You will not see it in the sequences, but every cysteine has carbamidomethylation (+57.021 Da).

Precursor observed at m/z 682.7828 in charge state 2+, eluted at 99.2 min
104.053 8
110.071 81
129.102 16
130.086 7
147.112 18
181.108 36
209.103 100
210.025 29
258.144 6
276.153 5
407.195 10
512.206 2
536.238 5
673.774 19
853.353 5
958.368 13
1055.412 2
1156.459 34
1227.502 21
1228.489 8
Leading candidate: HATSDWMEMEK (confidence 0.99)
Theoretical neutral mass: 1363.5537 Da; Bond coverage: 8 of 10; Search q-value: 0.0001; Protein: Peptide chain release factor 3 (prfC, Q88PH8); Precursor neutral mass: 1363.551 Da
Peak assignments:
209.103  b2
110.071  imm H
181.108  a2
1156.459  y9
1227.502  y10
673.774  p-H2O 2+
147.112  y1
129.102  y1-H2O
958.368  b8
407.195  y3
104.053  imm M
130.086  y1-NH3
258.144  y2-H2O
853.353  y6
536.238  y4
276.153  y2
1055.412  y8
512.206  b5

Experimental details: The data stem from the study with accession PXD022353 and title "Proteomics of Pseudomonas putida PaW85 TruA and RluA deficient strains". The sample comes from Pseudomonas putida KT2440. Conditions of this sample: strain: PaW85 (KT2440 isogenic); material: whole cells; genotype: truA deletion; medium: M9 glucose + casamino acids; time: mid-log phase. Protease: trypsin. Instrument used: LTQ Orbitrap XL.